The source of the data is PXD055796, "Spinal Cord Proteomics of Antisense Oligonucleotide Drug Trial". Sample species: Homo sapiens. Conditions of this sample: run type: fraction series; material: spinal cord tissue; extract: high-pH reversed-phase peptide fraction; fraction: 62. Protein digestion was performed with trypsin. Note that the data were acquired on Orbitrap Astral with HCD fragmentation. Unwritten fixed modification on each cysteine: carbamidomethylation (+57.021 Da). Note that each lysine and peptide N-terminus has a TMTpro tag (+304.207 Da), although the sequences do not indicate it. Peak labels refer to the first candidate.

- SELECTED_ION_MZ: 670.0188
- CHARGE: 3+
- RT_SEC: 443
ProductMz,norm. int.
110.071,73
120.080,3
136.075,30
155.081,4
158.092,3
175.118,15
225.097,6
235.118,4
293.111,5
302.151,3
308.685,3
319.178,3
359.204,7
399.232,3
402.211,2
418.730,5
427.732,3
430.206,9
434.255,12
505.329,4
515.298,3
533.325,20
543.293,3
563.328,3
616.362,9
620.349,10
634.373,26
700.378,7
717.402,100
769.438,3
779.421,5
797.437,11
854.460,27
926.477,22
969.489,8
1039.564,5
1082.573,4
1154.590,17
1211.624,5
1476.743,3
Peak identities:
m/z 110.071: imm(H)
m/z 120.080: imm(F)
m/z 136.075: imm(Y)
m/z 155.081: int. PG
m/z 158.092: y1-NH3
m/z 175.118: y1
m/z 235.118: int. HP
m/z 293.111: int. YE
m/z 302.151: int. PGF
m/z 359.204: y6²⁺
m/z 399.232: y3-NH3
m/z 427.732: y7²⁺
m/z 430.206: int. PGFQ
m/z 434.255: b1
m/z 505.329: a2
m/z 533.325: b2
m/z 543.293: int. PGFQI
m/z 563.328: y4
m/z 616.362: b3-H2O
m/z 620.349: y5
m/z 634.373: b3
m/z 700.378: y6-NH3
m/z 717.402: y6
m/z 769.438: a4
m/z 779.421: b4-H2O
m/z 797.437: b4
m/z 854.460: y7
m/z 926.477: b5
m/z 969.489: y8
m/z 1039.564: b6
m/z 1082.573: y9
m/z 1154.590: b7
m/z 1211.624: y10
Suggested sequence: EVTYELDHPGFQIR (prob. 99%)
Formula: C85[13C]7H139N21[15N]2O27
Precursor mass error: -2.0 ppm
Backbone bonds with an ion: 11 of 13
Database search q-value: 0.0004
Taxon: Homo sapiens
Precursor neutral mass: 2007.035 Da
Order not shown by the fragments: F11-I13